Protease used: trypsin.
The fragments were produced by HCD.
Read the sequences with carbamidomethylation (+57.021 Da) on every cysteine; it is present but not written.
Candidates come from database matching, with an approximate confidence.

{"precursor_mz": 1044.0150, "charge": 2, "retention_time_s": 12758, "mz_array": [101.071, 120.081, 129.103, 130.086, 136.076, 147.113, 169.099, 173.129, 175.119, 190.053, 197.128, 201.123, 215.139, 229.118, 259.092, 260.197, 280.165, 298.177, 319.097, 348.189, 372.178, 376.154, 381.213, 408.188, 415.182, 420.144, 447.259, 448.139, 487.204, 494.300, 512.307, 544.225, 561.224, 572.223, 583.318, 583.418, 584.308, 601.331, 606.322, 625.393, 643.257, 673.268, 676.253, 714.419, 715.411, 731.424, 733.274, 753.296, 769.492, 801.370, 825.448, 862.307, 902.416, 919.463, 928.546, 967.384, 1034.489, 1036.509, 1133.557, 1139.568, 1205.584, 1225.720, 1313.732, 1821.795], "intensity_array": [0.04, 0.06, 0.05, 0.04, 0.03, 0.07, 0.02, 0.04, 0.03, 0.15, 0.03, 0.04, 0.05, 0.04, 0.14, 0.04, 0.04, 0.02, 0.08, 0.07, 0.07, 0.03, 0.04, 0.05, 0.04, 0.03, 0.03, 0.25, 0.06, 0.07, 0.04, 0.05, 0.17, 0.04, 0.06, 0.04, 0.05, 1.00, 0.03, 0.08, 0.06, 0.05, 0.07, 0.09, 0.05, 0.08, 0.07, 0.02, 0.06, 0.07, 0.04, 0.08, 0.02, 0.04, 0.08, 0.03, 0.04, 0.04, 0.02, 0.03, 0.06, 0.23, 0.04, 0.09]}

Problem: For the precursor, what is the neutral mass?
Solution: 2086.015 Da; that is (m/z − 1.00728) times 2.

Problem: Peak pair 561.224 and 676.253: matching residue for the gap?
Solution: The residue matching the gap of 115.029 is aspartate (D), residue mass 115.027.

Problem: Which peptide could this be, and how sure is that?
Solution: (+42.01)-M(+15.99)EELDGEPTVTLIPGVNSK, probability 99%

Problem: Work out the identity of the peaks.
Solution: y1-H2O at 129.10 | y1-NH3 at 130.09 | y1 at 147.11 | internal TV-CO at 173.13 | b1 at 190.05 | internal TL-H2O at 197.13 | internal TV at 201.12 | internal TL at 215.14 | internal LD at 229.12 | internal EE at 259.09 | internal PTV-H2O at 280.17 | internal PTV at 298.18 | b2 at 319.10 | y3 at 348.19 | internal EEL at 372.18 | internal ELDG at 415.18 | a3 at 420.14 | y4 at 447.26 | b3 at 448.14 | internal EELD at 487.20 | internal PTVTL at 512.31 | b4 at 561.22 | y6-H2O at 583.32 | y6-NH3 at 584.31 | y6 at 601.33 | internal PTVTLI at 625.39 | b5 at 676.25 | y7 at 714.42 | b6 at 733.27 | y9 at 928.55 | y12 at 1225.72

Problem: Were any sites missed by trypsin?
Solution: None.